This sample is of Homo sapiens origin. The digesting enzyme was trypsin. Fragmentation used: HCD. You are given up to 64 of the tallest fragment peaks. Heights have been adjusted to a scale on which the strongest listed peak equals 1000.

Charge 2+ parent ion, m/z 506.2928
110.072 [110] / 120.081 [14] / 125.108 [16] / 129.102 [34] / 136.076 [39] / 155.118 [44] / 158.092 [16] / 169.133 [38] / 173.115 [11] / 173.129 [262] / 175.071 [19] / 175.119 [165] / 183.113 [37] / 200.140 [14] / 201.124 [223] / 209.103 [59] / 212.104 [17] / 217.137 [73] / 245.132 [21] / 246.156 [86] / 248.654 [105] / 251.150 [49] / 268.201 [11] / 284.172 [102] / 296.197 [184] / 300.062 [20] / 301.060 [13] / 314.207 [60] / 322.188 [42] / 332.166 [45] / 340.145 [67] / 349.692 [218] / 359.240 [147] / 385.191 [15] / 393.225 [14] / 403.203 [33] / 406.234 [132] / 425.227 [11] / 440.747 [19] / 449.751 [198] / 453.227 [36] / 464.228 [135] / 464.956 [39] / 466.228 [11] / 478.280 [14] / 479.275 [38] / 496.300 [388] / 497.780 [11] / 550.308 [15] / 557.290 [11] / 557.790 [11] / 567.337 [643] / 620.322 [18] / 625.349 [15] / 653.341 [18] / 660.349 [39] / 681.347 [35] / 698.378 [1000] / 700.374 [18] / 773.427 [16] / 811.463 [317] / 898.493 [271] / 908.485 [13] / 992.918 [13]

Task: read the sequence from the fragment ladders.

A neutral mass of 1010.571 Da follows from the precursor at m/z 506.2928 with charge 2+.

y ions read from the C-terminal end; the starting point is water plus a proton (19.018):
y1 175.119: +156.101 = R
y2 246.156: +71.037 = A
y3 359.240: +113.084 = L/I
y4 496.300: +137.060 = H
y5 567.337: +71.037 = A
y6 698.378: +131.041 = M
y7 811.463: +113.085 = L/I
y8 898.493: +87.030 = S
Taking the last y ion from MH+ leaves 113.09 = L/I

The b ions, taken from the N-terminus, build up from a proton (1.007):
b2 201.124: +200.117 = a gap that could be L/I + S, or T + V
b3 314.207: +113.083 = L/I
b 653.341: +339.134 = a gap of unknown composition
Beyond the last b ion, up to the whole peptide (MH+, less water): 340.23 = a gap of unknown composition

The sequence assigned to this spectrum is LSIMAHLAR, and its computed mass is 1010.570 Da. Note that the steps do not separate L from I.

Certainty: high, 99%
Assignments: 698.378 -> y6, 567.337 -> y5, 496.300 -> y4, 811.463 -> y7, 898.493 -> y8, 173.129 -> a2, 201.124 -> b2, 349.692 -> y6++, 449.751 -> y8++, 296.197 -> b3-H2O, 175.119 -> y1, 359.240 -> y3, 406.234 -> y7++, 110.072 -> imm(H), 248.654 -> y4++, 284.172 -> y5++, 246.156 -> y2, 217.137 -> internal-IM-CO, 340.145 -> internal-MAH, 314.207 -> b3, 209.103 -> internal-AH, 251.150 -> internal-HL, 332.166 -> internal-SIM, 322.188 -> internal-AHL, 479.275 -> y4-NH3, 183.113 -> b2-H2O, 453.227 -> internal-IMAH, 681.347 -> y6-NH3, 403.203 -> internal-SIMA, 245.132 -> internal-IM, 440.747 -> y8-H2O++, 653.341 -> b6, 158.092 -> y1-NH3, 625.349 -> a6, 550.308 -> y5-NH3, 393.225 -> internal-AHLA, 497.780 -> precursor-NH3++